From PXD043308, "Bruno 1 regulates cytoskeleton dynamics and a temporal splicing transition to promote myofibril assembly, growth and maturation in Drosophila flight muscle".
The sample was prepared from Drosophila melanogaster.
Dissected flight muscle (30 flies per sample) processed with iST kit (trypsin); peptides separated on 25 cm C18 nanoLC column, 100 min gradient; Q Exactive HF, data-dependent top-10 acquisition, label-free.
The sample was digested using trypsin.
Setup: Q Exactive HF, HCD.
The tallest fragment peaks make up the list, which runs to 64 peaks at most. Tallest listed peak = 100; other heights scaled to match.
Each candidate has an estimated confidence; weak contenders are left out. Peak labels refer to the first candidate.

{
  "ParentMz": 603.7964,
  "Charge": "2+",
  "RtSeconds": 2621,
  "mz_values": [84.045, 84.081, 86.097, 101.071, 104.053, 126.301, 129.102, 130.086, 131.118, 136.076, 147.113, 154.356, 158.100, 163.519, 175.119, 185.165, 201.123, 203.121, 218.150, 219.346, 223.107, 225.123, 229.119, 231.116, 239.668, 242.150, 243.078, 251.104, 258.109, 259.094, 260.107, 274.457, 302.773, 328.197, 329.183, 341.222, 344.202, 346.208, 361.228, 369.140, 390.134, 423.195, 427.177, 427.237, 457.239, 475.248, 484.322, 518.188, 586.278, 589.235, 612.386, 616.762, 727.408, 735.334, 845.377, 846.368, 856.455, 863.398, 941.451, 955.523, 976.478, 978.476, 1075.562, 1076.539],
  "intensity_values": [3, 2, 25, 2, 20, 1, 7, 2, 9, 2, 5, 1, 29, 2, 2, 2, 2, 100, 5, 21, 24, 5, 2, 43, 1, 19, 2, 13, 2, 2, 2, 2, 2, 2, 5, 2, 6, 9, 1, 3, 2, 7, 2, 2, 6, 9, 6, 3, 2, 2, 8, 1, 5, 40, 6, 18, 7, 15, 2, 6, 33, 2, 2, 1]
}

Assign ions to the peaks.
y1 147.113 | y2 218.150 | y3 346.208 | y4 475.248 | y6 735.334 | y7 863.398 | y8 976.478 | b2 231.116 | b3 344.202 | y1-H2O 129.102 | y1-NH3 130.086 | y2-NH3 201.123 | y3-H2O 328.197 | y3-NH3 329.183 | y4-H2O 457.239 | y7-H2O 845.377 | y7-NH3 846.368 | y7-H2O++ 423.195 | b5-NH3 586.278 | a2 203.121 | internal-LQ 242.150 | internal-EQ 258.109 | internal-EE 259.094 | internal-QM 260.107 | internal-MEE 390.134 | internal-QMEE 518.188 | imm. E-H2O 84.045 | imm. K-NH3 84.081 | imm. L/I 86.097 | imm. Q 101.071 | imm. M 104.053

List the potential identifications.
MVLQMEEQAK
Reliability: secure, 99%